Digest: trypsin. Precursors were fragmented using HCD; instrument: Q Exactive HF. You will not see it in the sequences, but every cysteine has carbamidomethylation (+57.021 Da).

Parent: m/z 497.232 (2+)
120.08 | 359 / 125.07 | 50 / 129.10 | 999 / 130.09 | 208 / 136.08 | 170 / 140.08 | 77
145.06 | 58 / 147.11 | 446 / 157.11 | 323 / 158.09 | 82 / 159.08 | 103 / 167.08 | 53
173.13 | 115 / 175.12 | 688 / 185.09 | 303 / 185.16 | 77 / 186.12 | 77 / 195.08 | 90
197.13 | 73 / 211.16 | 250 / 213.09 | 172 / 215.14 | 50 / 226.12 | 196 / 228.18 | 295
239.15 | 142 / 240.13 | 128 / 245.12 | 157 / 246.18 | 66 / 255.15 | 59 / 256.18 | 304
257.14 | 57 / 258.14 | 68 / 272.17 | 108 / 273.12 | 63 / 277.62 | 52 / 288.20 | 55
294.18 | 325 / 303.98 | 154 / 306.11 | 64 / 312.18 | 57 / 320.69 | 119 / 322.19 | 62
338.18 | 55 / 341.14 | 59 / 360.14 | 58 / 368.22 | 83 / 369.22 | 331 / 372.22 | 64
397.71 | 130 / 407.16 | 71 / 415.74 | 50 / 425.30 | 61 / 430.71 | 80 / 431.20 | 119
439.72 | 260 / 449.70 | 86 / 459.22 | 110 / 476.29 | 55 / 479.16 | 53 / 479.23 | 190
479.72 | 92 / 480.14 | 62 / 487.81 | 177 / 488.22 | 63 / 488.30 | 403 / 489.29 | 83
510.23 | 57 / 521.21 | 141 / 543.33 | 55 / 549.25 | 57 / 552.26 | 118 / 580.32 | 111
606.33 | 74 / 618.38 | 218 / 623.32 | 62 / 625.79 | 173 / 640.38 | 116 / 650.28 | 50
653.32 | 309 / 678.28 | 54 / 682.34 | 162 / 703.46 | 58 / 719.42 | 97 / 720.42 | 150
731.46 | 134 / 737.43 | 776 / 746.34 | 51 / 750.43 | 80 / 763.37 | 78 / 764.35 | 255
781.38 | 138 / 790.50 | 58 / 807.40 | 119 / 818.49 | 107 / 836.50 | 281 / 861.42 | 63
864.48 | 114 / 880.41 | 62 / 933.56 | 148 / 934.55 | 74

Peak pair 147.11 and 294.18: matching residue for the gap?
The gap equals 147.07 and corresponds to phenylalanine (F), which has a residue mass of 147.07.

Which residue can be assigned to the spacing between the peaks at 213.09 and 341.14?
The residue matching the gap of 128.05 is glutamine (Q), residue mass 128.06.

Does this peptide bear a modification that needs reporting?
No, none to report.

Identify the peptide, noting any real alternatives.
DPQTEEFK (0.99)

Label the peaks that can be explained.
ion	m/z
y1 +K	147.11
y2 +F	294.18
y4 +EE	552.26
y5 +T	653.32
y7++ +PQ	439.72
b2 +DP	213.09
b3 +Q	341.14
y1-H2O	129.10
y1-NH3	130.09
y6-H2O	763.37
y6-NH3	764.35
y7-H2O++	430.71
y7-NH3++	431.20
b2-H2O	195.08
a2	185.09
parent-H2O++	488.22
internal TEE	360.14
F immonium	120.08
Looks chimeric with: RVPPPALSR, 2+, precursor 496.81. Ions: y1 175.12, b2 256.18, y5 543.33, y6 640.38, b7 731.46, y7 737.43, b8 818.49, y8 836.50